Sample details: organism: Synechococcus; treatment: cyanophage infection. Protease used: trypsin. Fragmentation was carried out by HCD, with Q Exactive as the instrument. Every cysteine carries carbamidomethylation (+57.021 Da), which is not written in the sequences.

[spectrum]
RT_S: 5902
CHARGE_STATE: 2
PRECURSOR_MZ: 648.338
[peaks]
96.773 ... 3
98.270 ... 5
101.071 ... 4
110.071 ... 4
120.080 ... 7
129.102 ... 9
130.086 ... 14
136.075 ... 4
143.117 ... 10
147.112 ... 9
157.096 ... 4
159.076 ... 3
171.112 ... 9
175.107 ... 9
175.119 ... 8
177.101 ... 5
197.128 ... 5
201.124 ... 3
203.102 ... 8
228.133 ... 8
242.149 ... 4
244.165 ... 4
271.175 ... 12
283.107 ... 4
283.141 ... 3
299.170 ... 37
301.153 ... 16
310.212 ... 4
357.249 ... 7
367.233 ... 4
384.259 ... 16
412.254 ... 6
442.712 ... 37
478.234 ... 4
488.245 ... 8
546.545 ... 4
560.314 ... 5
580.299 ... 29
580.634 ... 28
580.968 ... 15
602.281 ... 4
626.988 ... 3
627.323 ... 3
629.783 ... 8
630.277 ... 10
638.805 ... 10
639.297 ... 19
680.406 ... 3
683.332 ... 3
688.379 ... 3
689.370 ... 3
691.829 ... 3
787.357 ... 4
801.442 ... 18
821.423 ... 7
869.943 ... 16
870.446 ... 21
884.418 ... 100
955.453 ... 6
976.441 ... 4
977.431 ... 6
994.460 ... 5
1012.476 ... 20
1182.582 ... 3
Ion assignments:
ion	m/z
y1 +R	175.119
y4 +PSE	488.245
y5 +N	602.281
y8 +PGQ	884.418
y8++	442.712
y9 +A	955.453
y9++	478.234
y10 +G	1012.476
y12 +GI	1182.582
b2 +IG	171.112
b5 +IGA	412.254
y10-H2O	994.460
a2	143.117
a5	384.259
int GIG	228.133
int IGA	242.149
int PGQ	283.141
int GIGA	299.170
imm Q	101.071
Shortlist:
1. IGIGAPGQNPSER, 99%
Modified residues: none; Calculated monoisotopic mass: 1294.6630 Da; Explained intensity: 44%; Bond coverage: 8 of 12; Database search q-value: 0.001; Residues whose order the peaks leave open: P6-Q8, P10-E12